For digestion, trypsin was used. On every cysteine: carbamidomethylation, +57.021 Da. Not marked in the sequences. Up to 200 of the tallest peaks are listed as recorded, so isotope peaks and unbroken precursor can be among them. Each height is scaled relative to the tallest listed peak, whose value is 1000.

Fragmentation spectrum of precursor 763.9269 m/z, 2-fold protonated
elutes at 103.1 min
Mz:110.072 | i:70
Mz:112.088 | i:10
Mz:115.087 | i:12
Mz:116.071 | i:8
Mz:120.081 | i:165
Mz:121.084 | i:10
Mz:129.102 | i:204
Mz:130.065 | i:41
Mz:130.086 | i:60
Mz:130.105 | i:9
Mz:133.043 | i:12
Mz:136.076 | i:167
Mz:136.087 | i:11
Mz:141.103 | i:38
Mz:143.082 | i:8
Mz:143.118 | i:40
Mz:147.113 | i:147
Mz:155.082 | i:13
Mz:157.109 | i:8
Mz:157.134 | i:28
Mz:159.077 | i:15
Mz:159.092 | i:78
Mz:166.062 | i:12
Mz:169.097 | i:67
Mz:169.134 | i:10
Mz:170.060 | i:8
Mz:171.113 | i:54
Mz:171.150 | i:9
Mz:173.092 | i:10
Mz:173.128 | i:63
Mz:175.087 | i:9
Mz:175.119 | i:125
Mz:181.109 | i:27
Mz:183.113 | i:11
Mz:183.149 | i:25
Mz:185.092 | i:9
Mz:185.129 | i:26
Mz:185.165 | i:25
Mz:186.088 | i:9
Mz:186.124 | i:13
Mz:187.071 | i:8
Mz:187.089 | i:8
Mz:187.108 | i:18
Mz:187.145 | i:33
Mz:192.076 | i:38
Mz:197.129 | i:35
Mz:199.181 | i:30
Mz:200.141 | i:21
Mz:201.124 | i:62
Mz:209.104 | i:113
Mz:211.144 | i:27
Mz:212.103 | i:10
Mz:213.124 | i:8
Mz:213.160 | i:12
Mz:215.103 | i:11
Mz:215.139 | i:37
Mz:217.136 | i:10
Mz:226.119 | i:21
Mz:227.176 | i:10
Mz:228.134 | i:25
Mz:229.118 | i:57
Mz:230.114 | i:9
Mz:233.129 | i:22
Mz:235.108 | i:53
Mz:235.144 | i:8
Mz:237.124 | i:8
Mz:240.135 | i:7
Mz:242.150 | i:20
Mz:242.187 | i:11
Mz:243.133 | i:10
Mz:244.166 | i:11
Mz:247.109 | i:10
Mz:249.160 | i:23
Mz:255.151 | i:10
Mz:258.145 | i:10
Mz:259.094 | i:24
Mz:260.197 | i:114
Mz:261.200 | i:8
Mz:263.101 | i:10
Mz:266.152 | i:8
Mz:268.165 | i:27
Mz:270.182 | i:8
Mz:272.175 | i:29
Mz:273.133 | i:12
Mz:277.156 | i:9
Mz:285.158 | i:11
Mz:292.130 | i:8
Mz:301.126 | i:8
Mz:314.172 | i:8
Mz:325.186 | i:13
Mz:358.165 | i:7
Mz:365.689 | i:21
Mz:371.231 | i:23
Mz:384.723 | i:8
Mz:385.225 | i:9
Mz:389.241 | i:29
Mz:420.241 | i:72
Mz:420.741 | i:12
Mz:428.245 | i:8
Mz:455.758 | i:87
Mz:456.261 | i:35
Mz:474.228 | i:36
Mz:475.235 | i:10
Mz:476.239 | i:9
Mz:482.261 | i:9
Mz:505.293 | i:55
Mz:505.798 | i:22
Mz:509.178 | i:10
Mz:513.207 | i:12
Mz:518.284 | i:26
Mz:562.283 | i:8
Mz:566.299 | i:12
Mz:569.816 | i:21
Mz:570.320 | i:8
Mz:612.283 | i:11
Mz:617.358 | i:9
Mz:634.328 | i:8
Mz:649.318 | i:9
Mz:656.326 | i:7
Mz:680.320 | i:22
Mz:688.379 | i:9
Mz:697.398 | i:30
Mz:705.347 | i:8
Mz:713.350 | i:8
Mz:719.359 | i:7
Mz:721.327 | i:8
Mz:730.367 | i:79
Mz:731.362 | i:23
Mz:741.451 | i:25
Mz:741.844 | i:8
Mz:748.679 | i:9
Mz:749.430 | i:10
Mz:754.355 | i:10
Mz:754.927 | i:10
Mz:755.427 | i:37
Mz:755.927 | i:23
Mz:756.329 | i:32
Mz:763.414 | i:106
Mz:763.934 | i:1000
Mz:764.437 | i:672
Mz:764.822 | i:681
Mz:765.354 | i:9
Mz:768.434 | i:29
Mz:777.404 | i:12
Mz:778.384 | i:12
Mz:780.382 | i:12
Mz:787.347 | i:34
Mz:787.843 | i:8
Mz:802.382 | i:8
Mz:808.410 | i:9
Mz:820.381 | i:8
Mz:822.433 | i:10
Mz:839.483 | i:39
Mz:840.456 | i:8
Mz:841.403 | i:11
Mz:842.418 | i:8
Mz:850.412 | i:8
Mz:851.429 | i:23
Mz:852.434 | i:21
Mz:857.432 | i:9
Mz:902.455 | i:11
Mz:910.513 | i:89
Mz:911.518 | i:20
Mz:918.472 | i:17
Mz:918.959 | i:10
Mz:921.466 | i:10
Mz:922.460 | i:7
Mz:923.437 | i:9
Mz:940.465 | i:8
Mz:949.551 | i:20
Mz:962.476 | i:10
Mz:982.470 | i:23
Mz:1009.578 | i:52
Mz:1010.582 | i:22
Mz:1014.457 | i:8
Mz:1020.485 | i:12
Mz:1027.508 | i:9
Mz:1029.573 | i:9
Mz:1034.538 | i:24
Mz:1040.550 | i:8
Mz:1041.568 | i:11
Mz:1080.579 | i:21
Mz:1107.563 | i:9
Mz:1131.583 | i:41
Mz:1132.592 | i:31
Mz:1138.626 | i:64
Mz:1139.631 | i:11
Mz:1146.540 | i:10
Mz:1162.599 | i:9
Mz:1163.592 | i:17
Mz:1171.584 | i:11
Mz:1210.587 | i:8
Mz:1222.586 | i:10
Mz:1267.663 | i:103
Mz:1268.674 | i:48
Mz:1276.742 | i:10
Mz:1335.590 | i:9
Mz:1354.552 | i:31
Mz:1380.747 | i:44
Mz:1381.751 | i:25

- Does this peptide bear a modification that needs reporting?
  No, none to report.

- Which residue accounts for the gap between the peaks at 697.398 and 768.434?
  The spacing comes out at 71.036. That corresponds to alanine (A), residue mass 71.037.

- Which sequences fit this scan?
  RGIEAAVAAAVEELK
Estimated confidence: 0.90
Alternative assignments: none in contention

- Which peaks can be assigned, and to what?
  112.088 imm. R-NH3 | 129.102 y1-H2O | 130.086 y1-NH3 | 130.105 y1-H2O M+1 | 147.113 y1 | 242.150 AAV internal | 242.187 y2-H2O | 260.197 y2 | 261.200 y2 M+1 | 314.172 IEA internal | 371.231 y3-H2O | 384.723 b8 2+ | 389.241 y3 | 420.241 b9 2+ | 420.741 b9 2+ M+1 | 455.758 b10 2+ | 456.261 b10 2+ M+1 | 505.293 b11 2+ | 505.798 b11 2+ M+1 | 518.284 y4 | 569.816 b12 2+ | 570.320 b12 2+ M+1 | 617.358 y5 | 634.328 b13 2+ | 688.379 y6 | 697.398 b7 | 754.927 precursor-H2O 2+ | 755.427 precursor-NH3 2+ | 755.927 precursor-NH3 2+ M+1 | 763.934 precursor 2+ | 764.437 precursor 2+ M+1 | 768.434 b8 | 839.483 b9 | 910.513 b10 | 911.518 b10 M+1 | 1009.578 b11 | 1010.582 b11 M+1 | 1138.626 b12 | 1139.631 b12 M+1 | 1267.663 b13 | 1268.674 b13 M+1 | 1380.747 b14 | 1381.751 b14 M+1

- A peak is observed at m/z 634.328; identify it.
  The annotation at m/z 634.328 is b13 2+, which stands for the first 13 residues (RGIEAAVAAAVEE), charge 2+.

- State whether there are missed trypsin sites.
  1 skipped, after R1.

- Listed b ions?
  b7, b8, b9, b10, b11, b12, b13 and b14.

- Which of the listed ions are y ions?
  y1, y2, y3, y4, y5 and y6.